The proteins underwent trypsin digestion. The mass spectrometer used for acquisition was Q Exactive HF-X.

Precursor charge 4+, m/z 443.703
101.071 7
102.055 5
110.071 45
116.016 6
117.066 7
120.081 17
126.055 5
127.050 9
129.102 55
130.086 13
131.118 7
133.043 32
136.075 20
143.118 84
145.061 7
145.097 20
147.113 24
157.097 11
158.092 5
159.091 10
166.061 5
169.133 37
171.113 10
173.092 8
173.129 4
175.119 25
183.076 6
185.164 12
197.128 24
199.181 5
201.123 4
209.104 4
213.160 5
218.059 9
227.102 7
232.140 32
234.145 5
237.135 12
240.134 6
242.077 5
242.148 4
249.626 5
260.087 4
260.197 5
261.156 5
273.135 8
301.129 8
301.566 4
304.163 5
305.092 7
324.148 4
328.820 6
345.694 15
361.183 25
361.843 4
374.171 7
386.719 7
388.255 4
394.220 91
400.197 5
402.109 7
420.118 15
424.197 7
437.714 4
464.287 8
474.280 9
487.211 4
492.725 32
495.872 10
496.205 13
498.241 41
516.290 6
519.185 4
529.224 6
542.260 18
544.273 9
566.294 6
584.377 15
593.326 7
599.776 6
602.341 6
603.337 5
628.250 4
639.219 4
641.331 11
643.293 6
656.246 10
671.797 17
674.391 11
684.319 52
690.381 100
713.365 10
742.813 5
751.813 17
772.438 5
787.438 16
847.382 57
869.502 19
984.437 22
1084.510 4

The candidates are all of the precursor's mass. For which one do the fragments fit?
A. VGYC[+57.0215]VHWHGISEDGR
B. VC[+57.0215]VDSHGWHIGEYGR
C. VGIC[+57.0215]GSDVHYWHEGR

Best fit: C

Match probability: 99%
Fragment annotation:
- immonium E, 102.055
- immonium H, 110.071
- a2+, 129.102
- immonium C(cam), 133.043
- immonium Y, 136.075
- b2+, 157.097
- y1-NH3+, 158.092
- immonium W, 159.091
- y1+, 175.119
- y2+, 232.140
- internal GSD-H2O, 242.077
- y4++, 249.626
- internal GSD, 260.087
- internal C[+57.0215]GS, 305.092
- y7+++, 328.820
- y3+, 361.183
- y8+++, 361.843
- internal VHY, 400.197
- internal C[+57.0215]GSD, 420.118
- y6++, 424.197
- internal HYW, 487.211
- y7++, 492.725
- y4+, 498.241
- y8++, 542.260
- y9++, 599.776
- y10++, 643.293
- y11++, 671.797
- y5+, 684.319
- y12-H2O++, 742.813
- y12++, 751.813
- y6+, 847.382
- y7+, 984.437